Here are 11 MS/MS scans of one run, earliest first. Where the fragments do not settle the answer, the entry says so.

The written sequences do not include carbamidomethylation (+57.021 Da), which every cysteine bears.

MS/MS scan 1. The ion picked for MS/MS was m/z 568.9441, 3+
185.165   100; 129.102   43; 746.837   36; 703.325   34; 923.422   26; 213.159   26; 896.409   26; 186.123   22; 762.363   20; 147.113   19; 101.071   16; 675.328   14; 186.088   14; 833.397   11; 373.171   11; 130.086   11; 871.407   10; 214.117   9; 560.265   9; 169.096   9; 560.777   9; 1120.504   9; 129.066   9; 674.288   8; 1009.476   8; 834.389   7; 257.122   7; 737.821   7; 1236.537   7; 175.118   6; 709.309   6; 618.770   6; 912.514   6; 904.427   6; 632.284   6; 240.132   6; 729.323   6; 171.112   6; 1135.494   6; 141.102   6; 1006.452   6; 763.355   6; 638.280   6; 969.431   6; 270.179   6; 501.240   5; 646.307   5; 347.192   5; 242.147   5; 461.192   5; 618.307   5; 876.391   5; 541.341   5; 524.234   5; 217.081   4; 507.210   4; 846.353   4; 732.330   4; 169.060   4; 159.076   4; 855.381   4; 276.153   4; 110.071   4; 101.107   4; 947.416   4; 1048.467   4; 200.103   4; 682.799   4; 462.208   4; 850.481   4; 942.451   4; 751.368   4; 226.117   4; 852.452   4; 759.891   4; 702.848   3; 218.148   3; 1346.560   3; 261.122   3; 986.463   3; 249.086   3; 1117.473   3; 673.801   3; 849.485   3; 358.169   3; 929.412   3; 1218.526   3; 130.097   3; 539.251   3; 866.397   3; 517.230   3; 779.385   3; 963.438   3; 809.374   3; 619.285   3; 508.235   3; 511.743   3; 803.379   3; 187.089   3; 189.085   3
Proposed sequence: KSETDAAPAASGGDDIAK at M+1 - almost certain
Peaks accounted for: y1 147.113, y2 218.148, y6 618.307, y7 675.328, y8 762.363, y9 833.397, y10 904.427, y11 2+ 501.240, b6 632.284, b7 703.325, b9 871.407, b10 942.451, y1-H2O 129.102, y1-NH3 130.086, y8-NH3 2+ 373.171, a1 101.107

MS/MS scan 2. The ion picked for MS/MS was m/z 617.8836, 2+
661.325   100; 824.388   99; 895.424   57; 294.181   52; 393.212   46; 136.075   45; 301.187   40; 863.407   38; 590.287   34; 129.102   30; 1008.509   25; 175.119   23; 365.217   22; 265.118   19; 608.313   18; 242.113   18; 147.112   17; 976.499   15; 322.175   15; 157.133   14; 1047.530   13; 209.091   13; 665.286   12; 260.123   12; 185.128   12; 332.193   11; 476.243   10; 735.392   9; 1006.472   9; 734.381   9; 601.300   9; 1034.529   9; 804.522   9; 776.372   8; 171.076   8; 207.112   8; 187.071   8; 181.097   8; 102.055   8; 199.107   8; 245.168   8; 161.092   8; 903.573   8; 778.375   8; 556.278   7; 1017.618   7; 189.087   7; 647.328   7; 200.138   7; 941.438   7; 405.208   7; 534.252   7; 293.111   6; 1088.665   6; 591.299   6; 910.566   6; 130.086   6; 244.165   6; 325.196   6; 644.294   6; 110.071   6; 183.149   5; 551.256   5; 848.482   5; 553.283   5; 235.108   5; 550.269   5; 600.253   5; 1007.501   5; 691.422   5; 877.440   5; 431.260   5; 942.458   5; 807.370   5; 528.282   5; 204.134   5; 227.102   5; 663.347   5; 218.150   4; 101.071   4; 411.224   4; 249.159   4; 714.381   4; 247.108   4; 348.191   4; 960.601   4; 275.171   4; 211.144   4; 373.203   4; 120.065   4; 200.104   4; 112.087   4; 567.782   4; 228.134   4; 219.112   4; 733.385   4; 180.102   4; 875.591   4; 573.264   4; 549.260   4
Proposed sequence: PARPVVAIVGGAK - highly likely
Peaks accounted for: y1 147.112, y2 218.150, y3 275.171, y4 332.193, y5 431.260, y10 910.566, b3 325.196, b7 691.422, b9 903.573, b10 960.601, b11 1017.618, b12 1088.665, y1-H2O 129.102, y1-NH3 130.086, y2-H2O 200.138, immonium R-NH3 112.087

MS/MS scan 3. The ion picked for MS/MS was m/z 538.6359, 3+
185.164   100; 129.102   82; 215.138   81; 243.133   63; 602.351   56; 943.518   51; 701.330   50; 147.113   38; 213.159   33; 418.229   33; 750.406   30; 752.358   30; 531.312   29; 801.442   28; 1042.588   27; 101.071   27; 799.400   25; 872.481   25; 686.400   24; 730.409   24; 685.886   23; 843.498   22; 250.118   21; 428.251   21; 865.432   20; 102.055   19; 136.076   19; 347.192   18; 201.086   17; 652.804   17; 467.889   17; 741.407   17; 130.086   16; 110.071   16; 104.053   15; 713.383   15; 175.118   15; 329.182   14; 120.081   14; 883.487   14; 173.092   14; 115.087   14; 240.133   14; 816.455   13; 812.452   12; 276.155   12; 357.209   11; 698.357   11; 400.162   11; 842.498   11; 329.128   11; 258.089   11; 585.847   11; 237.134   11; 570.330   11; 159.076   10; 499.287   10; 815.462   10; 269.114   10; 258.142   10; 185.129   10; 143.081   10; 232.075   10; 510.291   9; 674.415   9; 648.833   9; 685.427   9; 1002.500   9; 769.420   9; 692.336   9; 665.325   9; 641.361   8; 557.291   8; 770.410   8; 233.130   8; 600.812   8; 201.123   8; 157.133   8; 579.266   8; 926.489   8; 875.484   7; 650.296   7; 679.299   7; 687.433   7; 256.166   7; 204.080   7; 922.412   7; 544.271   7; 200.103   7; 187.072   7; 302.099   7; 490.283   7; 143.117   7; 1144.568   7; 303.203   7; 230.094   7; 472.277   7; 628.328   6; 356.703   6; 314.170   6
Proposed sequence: IEAEKVAAAQALAAEK at M+1 - almost certain
Peaks accounted for: y1 147.113, y2 276.155, y3 347.192, y4 418.229, y5 531.312, y6 602.351, y7 730.409, y8 801.442, y9 872.481, y10 943.518, y11 1042.588, y12 2+ 585.847, y14 2+ 685.886, y15 2+ 750.406, b2 243.133, b3 314.170, b7 741.407, b8 812.452, b9 883.487, y1-H2O 129.102, y1-NH3 130.086, y2-H2O 258.142, y3-H2O 329.182, y7-NH3 713.383, y7-H2O 2+ 356.703, y10-NH3 926.489, y13-H2O 2+ 641.361, a2 215.138, internal ALA 256.166, internal AEKV 428.251, immonium Q 101.071, immonium E 102.055

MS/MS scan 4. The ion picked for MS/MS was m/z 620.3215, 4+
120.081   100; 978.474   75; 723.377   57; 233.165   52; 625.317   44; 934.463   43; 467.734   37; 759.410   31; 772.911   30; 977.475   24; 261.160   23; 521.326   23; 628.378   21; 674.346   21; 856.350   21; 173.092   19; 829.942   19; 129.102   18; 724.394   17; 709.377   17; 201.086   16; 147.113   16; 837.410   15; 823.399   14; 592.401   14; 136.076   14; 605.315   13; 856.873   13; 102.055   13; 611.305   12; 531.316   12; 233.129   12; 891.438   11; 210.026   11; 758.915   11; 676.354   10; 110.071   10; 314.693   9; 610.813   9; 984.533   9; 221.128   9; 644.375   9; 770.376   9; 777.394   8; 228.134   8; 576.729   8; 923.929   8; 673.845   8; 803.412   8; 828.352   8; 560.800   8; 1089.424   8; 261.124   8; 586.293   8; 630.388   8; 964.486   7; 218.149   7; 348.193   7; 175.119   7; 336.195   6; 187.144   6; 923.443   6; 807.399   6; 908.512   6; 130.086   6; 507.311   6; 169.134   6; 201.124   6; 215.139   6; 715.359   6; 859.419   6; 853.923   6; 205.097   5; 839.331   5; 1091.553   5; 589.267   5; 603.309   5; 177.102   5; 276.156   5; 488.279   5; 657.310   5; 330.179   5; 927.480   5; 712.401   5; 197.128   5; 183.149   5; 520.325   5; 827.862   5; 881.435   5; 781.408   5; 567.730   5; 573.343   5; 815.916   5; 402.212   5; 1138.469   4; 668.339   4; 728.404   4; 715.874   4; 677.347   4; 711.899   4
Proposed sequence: DRPRPLENAAEPVVPYAN(deam)GNAVK - highly likely / DRPRPLENAAEPVVPYANGN(deam)AVK - less likely
Peaks accounted for for the leading candidate: y1 147.113, y5 488.279, y6 603.309, y7 674.346, y8 837.410, y9 934.463, y9 2+ 467.734, b10 2+ 560.800, b11 2+ 625.317, b12 2+ 673.845, b13 2+ 723.377, b14 2+ 772.911, y1-H2O 129.102, y1-NH3 130.086, b5-NH3 605.315, internal RPRP 507.311, immonium E 102.055, immonium Y 136.076

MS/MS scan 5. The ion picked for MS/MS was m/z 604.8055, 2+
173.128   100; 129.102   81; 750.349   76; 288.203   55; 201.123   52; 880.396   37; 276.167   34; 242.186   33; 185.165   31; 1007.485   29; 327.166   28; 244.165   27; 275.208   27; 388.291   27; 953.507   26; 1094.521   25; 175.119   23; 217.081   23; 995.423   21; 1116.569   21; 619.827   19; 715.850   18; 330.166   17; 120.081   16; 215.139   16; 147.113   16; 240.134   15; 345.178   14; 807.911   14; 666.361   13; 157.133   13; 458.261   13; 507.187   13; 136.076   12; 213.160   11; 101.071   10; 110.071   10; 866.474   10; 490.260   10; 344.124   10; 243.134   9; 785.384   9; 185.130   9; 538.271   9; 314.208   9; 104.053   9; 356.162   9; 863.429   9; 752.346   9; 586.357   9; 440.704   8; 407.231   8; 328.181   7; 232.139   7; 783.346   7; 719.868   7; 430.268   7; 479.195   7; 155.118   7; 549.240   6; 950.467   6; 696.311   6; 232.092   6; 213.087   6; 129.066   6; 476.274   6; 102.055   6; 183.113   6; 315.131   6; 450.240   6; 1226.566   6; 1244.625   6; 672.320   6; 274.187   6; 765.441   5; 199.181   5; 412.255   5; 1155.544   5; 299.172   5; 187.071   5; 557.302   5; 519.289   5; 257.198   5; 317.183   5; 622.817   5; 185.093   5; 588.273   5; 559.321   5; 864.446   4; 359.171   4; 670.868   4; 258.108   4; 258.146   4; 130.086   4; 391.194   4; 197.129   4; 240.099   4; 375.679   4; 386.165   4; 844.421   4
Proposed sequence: LSGSIPDMYPK at M+1 - almost certain
Peaks accounted for: y1 147.113, y2 244.165, y3 407.231, y4 538.271, y6 750.349, y6 2+ 375.679, y7 863.429, y8 950.467, y9 1007.485, y10 1094.521, b2 201.123, b3 258.146, b4 345.178, b5 458.261, y1-H2O 129.102, y1-NH3 130.086, b2-H2O 183.113, b3-H2O 240.134, b4-H2O 327.166, a2 173.128, a4 317.183, a5 430.268, internal SGS 232.092, immonium M 104.053, immonium Y 136.076

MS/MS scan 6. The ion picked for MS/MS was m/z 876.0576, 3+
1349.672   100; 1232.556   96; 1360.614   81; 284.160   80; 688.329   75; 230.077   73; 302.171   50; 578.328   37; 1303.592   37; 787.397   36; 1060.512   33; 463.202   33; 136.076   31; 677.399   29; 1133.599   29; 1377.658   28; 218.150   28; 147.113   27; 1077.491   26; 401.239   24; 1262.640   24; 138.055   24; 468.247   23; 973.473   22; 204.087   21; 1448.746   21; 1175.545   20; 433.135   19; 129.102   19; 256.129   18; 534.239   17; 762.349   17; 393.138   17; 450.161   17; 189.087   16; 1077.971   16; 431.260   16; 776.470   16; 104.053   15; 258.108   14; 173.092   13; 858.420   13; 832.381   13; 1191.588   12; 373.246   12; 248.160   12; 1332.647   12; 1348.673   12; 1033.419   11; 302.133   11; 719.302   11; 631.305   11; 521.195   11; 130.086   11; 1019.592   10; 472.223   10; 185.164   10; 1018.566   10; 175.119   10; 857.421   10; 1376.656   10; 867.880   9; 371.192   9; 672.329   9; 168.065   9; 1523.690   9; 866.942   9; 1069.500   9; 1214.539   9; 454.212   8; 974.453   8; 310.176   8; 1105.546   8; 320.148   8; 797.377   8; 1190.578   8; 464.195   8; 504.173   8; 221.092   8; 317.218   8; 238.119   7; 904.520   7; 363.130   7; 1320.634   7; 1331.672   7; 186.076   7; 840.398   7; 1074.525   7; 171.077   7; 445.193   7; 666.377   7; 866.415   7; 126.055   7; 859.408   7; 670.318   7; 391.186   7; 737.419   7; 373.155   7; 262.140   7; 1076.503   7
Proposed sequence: MPGSVTDEESPFNECAHAYLAATK at M+1 - more likely than not / MPGSVTDEESPFN(deam)ECAHAYLAATK - less likely
Peaks accounted for for the leading candidate: y1 147.113, y2 248.160, y6 666.377, y7 737.419, y10 1105.546, y15 2+ 840.398, y19 2+ 1077.491, b4 373.155, b5 472.223, b10 1033.419, y1-H2O 129.102, y1-NH3 130.086, y3-NH3 302.171, b5-H2O 454.212, immonium M 104.053, immonium Y 136.076

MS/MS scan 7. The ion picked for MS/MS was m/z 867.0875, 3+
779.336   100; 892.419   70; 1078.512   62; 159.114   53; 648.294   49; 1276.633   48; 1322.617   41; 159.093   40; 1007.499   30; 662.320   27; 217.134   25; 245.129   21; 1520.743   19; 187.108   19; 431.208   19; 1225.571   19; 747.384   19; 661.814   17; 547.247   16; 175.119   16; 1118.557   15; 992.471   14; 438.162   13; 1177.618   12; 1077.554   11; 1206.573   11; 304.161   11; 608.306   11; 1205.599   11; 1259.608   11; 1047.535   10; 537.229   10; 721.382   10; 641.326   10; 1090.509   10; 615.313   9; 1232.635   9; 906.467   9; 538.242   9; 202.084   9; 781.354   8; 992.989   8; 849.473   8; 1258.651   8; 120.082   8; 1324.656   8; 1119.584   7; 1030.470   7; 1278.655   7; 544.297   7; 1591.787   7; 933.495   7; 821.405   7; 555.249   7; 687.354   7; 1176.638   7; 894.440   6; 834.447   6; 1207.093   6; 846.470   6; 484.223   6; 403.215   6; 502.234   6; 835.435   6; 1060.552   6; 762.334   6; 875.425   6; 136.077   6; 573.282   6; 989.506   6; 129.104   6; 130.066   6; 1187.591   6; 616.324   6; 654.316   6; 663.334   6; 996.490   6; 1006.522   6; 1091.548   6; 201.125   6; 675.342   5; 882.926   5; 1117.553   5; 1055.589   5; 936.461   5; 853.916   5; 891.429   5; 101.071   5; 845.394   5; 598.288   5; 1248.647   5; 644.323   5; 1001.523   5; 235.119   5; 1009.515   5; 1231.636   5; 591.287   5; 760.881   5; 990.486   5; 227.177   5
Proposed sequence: SVNSNIPHSAPTAPFWLMTNEER at M+1 - almost certain
Peaks accounted for: y1 175.119, y2 304.161, y4 547.247, y5 648.294, y6 779.336, y7 892.419, y8 1078.512, y9 1225.571, y10 1322.617, y10 2+ 661.814, y13 1591.787, y15 2+ 875.425, y17 2+ 992.471, y21 2+ 1206.573, b2 187.108, b5 502.234, b6 615.313, b9 936.461, b10 1007.499, b12 1205.599, b13 1276.633, b14 2+ 687.354, b15 1520.743, b15 2+ 760.881, b16 2+ 853.916, b5-H2O 484.223, b6-NH3 598.288, b12-H2O 1187.591, b13-NH3 1259.608, b16-NH3 2+ 845.394, a2 159.114, internal NS 202.084, internal PF-CO 217.134, internal PH 235.119, internal PF 245.129, internal PFW 431.208, internal PFWL 544.297, internal PHSAPT 591.287, immonium F 120.082, immonium W 159.093, y10 2+ M+1 662.320

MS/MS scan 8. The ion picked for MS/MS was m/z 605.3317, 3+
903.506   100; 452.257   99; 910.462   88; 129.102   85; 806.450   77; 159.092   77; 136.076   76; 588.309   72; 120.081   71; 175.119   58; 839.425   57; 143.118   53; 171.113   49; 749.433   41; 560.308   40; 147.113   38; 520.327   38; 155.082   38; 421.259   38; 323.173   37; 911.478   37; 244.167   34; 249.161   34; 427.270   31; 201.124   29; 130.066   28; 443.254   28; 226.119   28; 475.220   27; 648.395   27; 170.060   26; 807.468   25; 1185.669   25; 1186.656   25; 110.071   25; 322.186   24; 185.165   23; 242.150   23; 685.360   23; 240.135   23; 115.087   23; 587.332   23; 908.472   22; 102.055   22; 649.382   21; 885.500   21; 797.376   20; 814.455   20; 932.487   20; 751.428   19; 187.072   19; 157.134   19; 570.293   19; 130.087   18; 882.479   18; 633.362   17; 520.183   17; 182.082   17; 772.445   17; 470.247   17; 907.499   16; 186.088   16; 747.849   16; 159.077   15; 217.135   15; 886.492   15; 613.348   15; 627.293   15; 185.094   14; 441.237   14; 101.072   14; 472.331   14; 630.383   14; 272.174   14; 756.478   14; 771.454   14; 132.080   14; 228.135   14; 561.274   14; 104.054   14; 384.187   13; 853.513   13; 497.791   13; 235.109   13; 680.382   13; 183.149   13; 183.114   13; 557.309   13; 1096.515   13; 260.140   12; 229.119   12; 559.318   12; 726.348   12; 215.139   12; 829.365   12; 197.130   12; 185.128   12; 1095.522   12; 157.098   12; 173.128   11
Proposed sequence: FPTEIPPGAPGTQVVFR at M+1 - almost certain
Peaks accounted for: y1 175.119, y2 322.186, y3 421.259, y4 520.327, y5 648.395, y6 749.433, y7 806.450, y8 903.506, y8 2+ 452.257, y12 2+ 613.348, b4 475.220, b5 588.309, b6 685.360, b8 839.425, b9 910.462, y8-H2O 885.500, y8-NH3 886.492, y8-H2O 2+ 443.254, b5-H2O 570.293, a2 217.135, a5 560.308, a9 882.479, internal PGA 226.119, internal PPGA 323.173, internal PGTQ 384.187, internal PTEI 441.237, immonium Q 101.072, immonium E 102.055, immonium F 120.081

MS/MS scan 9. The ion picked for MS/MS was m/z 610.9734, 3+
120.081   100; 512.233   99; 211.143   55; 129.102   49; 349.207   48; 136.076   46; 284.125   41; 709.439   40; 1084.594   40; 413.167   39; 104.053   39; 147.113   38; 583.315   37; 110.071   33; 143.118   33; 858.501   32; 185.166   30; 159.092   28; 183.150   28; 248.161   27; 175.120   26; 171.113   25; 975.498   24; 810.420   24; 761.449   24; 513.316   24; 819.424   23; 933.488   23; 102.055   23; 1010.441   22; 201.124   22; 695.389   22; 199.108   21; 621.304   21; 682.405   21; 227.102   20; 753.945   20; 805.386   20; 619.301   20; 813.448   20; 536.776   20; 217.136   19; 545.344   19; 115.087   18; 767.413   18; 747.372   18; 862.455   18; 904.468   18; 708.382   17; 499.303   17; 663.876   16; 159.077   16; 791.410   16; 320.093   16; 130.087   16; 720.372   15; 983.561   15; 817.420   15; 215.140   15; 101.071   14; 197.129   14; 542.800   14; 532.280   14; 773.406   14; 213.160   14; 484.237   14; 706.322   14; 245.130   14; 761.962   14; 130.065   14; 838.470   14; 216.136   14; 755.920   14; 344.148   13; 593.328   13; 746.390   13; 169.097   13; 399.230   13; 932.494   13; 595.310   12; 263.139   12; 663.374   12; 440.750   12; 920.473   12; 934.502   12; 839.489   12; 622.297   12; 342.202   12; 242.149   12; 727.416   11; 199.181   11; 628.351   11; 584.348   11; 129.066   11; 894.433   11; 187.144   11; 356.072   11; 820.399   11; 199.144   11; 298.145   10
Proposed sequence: GDM(ox)GGAAAVTGLMHVLASR at M+1 - highly likely
Peaks accounted for: y1 175.120, y5 545.344, y6 682.405, y7 813.448, y9 983.561, y10 1084.594, y10 2+ 542.800, y13 2+ 663.374, y15 2+ 727.416, y16 2+ 755.920, b3 320.093, y2-NH3 245.130, immonium M 104.053, immonium H 110.071, y13 2+ M+1 663.876

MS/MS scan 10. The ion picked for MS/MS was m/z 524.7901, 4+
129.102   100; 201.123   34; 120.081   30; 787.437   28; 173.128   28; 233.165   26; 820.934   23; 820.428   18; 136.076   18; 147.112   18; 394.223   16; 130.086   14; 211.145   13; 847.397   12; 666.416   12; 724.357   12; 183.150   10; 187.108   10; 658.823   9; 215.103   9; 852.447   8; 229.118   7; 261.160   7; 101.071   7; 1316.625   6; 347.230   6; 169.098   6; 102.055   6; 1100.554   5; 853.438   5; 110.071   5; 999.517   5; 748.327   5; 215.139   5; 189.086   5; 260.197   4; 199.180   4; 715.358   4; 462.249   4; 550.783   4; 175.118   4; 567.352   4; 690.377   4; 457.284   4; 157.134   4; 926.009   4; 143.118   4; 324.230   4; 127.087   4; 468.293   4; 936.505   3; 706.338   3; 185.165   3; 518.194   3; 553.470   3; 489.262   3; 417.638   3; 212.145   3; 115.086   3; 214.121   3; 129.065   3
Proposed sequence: VDLKPLISETFKFDDSIK at M+1 - almost certain
Peaks accounted for: y1 147.112, y2 260.197, y3 347.230, y4 462.249, y6 724.357, y7 852.447, y8 999.517, y9 1100.554, y9 2+ 550.783, y11 1316.625, y11 2+ 658.823, y12 2+ 715.358, y14 2+ 820.428, b2 215.103, b6 666.416, y1-H2O 129.102, y1-NH3 130.086, y6-H2O 706.338, a2 187.108, internal PLI 324.230, immonium E 102.055, immonium F 120.081, y14 2+ M+1 820.934

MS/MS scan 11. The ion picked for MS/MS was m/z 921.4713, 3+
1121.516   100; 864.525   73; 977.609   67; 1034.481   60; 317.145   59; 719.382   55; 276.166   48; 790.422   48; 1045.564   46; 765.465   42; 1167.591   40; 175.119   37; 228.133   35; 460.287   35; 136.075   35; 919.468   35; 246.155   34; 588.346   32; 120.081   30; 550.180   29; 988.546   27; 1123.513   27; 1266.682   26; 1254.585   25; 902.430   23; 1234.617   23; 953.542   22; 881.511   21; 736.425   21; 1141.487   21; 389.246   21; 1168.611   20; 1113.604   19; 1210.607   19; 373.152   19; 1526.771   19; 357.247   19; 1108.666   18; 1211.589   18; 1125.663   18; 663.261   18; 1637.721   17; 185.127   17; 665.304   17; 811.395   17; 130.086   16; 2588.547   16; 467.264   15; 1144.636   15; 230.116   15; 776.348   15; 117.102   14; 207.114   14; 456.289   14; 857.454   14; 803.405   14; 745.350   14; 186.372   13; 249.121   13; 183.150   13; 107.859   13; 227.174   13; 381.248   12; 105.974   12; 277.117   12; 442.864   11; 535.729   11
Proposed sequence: KLAGNPLAVIFDGDDLSDEAMQAITR at M+2 - almost certain
Peaks accounted for: y1 175.119, y2 276.166, y3 389.246, y4 460.287, y5 588.346, y6 719.382, y7 790.422, y8 919.468, y9 1034.481, y10 1121.516, y11 1234.617, b8 765.465, b9 864.525, b10 977.609, b15 1526.771, y8-NH3 902.430, b5-NH3 467.264, internal LA 185.127, internal PLAV 381.248, immonium F 120.081

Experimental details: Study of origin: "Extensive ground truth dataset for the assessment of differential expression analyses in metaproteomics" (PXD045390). FASP (pure cultures, matrix 1) or S-Trap (matrices 2, 3) lysis and tryptic digestion, C18 desalting; peptides mixed at defined ratios; 1 µg on 75 cm C18 nanoLC, 140 min gradient, Orbitrap Exploris 480 DDA top15. The protease here was trypsin. Instrument: Orbitrap Exploris 480 (fragmentation by HCD).